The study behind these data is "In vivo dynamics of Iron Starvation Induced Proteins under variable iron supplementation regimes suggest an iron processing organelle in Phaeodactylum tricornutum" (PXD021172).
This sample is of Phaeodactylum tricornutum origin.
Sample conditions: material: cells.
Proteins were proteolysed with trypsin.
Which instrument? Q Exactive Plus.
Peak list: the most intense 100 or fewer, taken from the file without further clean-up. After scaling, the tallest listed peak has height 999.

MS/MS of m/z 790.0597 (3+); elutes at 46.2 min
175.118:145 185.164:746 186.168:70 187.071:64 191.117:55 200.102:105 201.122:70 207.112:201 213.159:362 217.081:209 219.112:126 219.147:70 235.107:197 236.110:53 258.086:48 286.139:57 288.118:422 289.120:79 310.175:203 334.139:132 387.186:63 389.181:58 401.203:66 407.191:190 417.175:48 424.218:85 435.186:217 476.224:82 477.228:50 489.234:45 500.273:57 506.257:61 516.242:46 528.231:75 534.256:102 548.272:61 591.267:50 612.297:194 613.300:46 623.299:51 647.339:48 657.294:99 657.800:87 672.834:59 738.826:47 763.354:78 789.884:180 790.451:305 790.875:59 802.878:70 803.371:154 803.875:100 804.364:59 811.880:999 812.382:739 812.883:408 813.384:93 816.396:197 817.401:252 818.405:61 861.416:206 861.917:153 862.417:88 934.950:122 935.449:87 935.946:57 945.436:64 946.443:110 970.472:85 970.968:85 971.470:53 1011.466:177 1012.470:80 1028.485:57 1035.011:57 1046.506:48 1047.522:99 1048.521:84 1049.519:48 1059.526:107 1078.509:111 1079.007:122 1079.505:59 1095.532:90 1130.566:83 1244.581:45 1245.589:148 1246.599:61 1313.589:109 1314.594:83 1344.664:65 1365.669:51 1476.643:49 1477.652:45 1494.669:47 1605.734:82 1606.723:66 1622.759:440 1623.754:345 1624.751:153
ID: LVTDAFVPC[Carbamidomethyl]GGRPGTIDSTNYK, 99%
Modifications: carbamidomethylation on C9
Precursor error: +1.8 ppm
Backbone bonds with an ion: 11 of 21
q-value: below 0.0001
Protein match: Glutamate/phenylalanine/leucine/valine/L-tryptophan dehydrogenase C-terminal domain-containing protein (PHATRDRAFT_45239, B7FWY4)
Protein positions: 831-852
Organism: Phaeodactylum tricornutum
Observed mass: 2367.157 Da
Peaks accounted for: 185.164 -> a2, 186.168 -> a2 M+1, 187.071 -> internal DA, 191.117 -> internal AF-CO, 201.122 -> internal VT, 213.159 -> b2, 217.081 -> internal TD, 219.112 -> internal AF, 288.118 -> internal TDA, 289.120 -> internal TDA M+1, 310.175 -> y2, 334.139 -> internal DAF, 387.186 -> internal VTDA, 407.191 -> y3-NH3, 424.218 -> y3, 435.186 -> internal TDAF, 500.273 -> b5, 528.231 -> internal PC[Carbamidomethyl]GGR, 548.272 -> y10++, 612.297 -> y5, 613.300 -> y5 M+1, 647.339 -> b6, 763.354 -> y14++, 802.878 -> y15-H2O++, 803.371 -> y15-NH3++, 803.875 -> y15-NH3++ M+1, 811.880 -> y15++, 812.382 -> y15++ M+1, 812.883 -> y15++ M+2, 813.384 -> y15++ M+3, 861.416 -> y16++, 861.917 -> y16++ M+1, 862.417 -> y16++ M+2, 934.950 -> y17++, 935.449 -> y17++ M+1, 935.946 -> y17++ M+2, 970.472 -> y18++, 970.968 -> y18++ M+1, 971.470 -> y18++ M+2, 1078.509 -> y20++, 1079.007 -> y20++ M+1, 1079.505 -> y20++ M+2, 1095.532 -> y10, 1365.669 -> y13, 1605.734 -> y15-NH3, 1622.759 -> y15, 1623.754 -> y15 M+1, 1624.751 -> y15 M+2